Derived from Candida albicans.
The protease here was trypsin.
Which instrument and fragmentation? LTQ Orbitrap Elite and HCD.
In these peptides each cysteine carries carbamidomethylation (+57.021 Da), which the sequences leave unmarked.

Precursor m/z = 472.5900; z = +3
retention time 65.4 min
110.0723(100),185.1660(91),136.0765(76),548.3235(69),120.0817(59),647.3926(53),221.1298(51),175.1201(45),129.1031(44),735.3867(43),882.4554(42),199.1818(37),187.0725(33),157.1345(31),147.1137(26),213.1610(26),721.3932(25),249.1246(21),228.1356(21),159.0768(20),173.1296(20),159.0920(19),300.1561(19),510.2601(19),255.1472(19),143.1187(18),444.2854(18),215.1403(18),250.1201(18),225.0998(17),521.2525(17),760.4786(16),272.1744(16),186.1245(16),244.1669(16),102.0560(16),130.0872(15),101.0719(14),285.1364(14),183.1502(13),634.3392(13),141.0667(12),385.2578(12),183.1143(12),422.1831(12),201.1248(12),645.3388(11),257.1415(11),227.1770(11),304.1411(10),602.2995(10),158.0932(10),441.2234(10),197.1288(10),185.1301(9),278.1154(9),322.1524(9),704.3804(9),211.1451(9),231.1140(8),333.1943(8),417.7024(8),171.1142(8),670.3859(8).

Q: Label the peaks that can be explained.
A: 110.07 [imm H], 120.08 [imm F], 158.09 [y1-NH3], 175.12 [y1], 185.17 [a2], 213.16 [b2], 304.14 [int. PSH-H2O], 322.15 [int. PSH], 422.18 [y3], 510.26 [y8++], 521.25 [y4], 602.30 [y10++], 634.34 [y5], 735.39 [y6], 882.46 [y7]

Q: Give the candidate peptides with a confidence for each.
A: VLPSHFTIVCSR
Confidence: 0.99
Lower-ranked matches: none in contention